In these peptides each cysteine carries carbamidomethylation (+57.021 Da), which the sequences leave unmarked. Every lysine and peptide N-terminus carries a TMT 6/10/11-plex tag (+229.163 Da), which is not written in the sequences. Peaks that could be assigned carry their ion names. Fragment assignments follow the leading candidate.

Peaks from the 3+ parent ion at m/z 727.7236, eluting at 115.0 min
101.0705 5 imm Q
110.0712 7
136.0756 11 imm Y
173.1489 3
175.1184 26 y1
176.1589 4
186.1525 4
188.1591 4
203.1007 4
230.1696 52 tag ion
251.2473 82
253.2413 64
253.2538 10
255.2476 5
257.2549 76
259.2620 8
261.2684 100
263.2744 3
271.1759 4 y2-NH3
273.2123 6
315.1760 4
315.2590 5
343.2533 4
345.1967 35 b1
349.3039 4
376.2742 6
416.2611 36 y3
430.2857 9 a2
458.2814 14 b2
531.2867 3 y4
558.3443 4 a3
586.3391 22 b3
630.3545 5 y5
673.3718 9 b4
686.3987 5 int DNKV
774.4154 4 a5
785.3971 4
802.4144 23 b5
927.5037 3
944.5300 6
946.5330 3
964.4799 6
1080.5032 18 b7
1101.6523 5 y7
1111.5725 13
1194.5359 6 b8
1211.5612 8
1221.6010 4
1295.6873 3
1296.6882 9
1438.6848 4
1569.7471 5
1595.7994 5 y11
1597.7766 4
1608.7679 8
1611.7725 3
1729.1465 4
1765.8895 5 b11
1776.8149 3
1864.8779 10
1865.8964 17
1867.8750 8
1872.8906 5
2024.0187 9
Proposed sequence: DIQSEYDNKVDQLR
How sure: confident, 99%
Mods: only the fixed ones
Molecular formula: C88[13C]8H155N23[15N]2O32
Theoretical neutral mass: 2180.1479 Da
Error: +0.5 ppm
Intensity explained: 36%

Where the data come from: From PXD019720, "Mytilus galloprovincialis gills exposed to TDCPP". Source species: Mytilus galloprovincialis. Experimental condition: run type: fraction series; material: gills; mixed conditions: control, solvent control (acetone) and TDCPP 10 µg/L at 7 and 28 days; extract: high pH reversed-phase peptide fraction; fraction: fraction 4. The proteins underwent trypsin digestion. Measured on LTQ Orbitrap Elite.